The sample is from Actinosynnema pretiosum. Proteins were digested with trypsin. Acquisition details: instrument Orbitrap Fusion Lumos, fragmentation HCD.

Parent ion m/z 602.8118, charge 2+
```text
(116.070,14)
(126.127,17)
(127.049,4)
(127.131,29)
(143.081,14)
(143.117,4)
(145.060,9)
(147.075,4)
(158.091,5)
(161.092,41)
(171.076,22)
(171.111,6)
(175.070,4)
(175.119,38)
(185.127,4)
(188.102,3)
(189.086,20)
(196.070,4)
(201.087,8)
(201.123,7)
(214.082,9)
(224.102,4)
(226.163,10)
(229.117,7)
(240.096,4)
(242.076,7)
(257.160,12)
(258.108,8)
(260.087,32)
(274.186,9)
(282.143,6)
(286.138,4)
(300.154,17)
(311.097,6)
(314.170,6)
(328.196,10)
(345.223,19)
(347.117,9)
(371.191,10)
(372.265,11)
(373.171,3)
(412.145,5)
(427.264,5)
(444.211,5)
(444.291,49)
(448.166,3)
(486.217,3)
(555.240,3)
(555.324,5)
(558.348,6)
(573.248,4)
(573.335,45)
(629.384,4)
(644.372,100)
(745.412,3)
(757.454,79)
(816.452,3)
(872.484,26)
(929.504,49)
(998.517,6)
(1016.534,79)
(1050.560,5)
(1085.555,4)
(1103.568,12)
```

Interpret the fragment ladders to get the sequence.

The precursor ion at m/z 602.8118 carries charge 2+, so its neutral mass is 1203.609 Da.

y series (read from the C-terminus; start 19.018, water plus a proton):
y1 175.119: +156.101 = R
y2 274.186: +99.067 = V
y3 345.223: +71.037 = A
y4 444.291: +99.068 = V
y5 573.335: +129.044 = E
y6 644.372: +71.037 = A
y7 757.454: +113.082 = L/I
y8 872.484: +115.030 = D
y9 929.504: +57.020 = G
y10 1016.534: +87.030 = S
y11 1103.568: +87.034 = S
Going from the last y ion to the whole peptide (MH+): 101.05 = T

We read the b series from the N-terminus, starting from a proton (1.007):
b2 189.086: +188.079 = perhaps G + M, or S + T (order unknown)
b? 448.166: +259.080 = perhaps M + Q (order unknown)

The peptide matched here is TSSGDLAEVAVR; its mass is calculated as 1203.610 Da. The masses do not tell L from I, so that choice is not read from the ladders.

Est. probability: 0.99
Fragment matches: 175.119 is y_1; 274.186 is y_2; 345.223 is y_3; 444.291 is y_4; 573.335 is y_5; 644.372 is y_6; 757.454 is y_7; 872.484 is y_8; 929.504 is y_9; 1016.534 is y_10; 1103.568 is y_11; 189.086 is b_2; 448.166 is b_5; 158.091 is y_1-NH3; 257.160 is y_2-NH3; 328.196 is y_3-NH3; 427.264 is y_4-NH3; 555.324 is y_5-H2O; 998.517 is y_10-H2O; 1085.555 is y_11-H2O; 171.076 is b_2-H2O; 258.108 is b_3-H2O; 161.092 is a_2; 127.049 is internal SG-H2O; 143.117 is internal VA-CO; 145.060 is internal SG; 147.075 is internal SS-CO; 171.111 is internal VA; 175.070 is internal SS; 185.127 is internal LA; 201.087 is internal AE; 201.123 is internal DL-CO; 229.117 is internal DL; 242.076 is internal SGD-H2O; 260.087 is internal SGD; 286.138 is internal GDL; 300.154 is internal DLA; 314.170 is internal LAE; 347.117 is internal SSGD; 371.191 is internal AEVA; 373.171 is internal SGDL